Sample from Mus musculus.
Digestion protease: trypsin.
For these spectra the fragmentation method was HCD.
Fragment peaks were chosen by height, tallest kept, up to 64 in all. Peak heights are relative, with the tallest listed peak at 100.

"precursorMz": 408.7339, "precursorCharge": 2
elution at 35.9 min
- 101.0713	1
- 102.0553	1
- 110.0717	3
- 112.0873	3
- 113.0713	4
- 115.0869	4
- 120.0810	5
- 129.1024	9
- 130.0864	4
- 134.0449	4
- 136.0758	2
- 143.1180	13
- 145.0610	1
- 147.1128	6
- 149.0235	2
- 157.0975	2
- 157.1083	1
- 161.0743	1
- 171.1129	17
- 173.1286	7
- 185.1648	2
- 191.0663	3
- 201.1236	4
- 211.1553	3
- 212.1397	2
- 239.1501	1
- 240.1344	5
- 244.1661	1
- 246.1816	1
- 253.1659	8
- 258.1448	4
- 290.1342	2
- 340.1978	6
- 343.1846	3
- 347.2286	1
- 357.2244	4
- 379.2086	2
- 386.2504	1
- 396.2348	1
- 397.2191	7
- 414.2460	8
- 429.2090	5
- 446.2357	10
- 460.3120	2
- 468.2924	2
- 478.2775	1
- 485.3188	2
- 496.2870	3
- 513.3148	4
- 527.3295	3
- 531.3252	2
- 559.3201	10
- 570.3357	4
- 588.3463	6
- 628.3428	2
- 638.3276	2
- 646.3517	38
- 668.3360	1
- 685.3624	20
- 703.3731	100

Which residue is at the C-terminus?
The residue is aspartate (D).

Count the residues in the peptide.
Length: 8 residues.

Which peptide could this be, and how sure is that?
LGSLRVGD (firm)

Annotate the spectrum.
ion	m/z
y7	703.37
y6	646.35
y7-H2O	685.36
b2	171.11
a2	143.12
y4	446.24
y5	559.32
internal VG-CO	129.10
internal GSLR	414.25
internal SL-CO	173.13
y4-NH3	429.21
b3-H2O	240.13
y1	134.04
internal SLR	357.22
internal SL	201.12
b3	258.14
Imm-R-NH3	112.09
y2	191.07
b5	527.33
y7-H2O++	343.18
internal VG	157.10
y3	290.13
y6-H2O	628.34
internal GS	145.06

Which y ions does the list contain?
y1, y2, y3, y4, y5, y6 and y7.

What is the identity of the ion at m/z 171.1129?
Identity of m/z 171.1129: b2 - the first 2 residues (LG), charge 1+.

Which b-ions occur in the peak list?
b2, b3 and b5.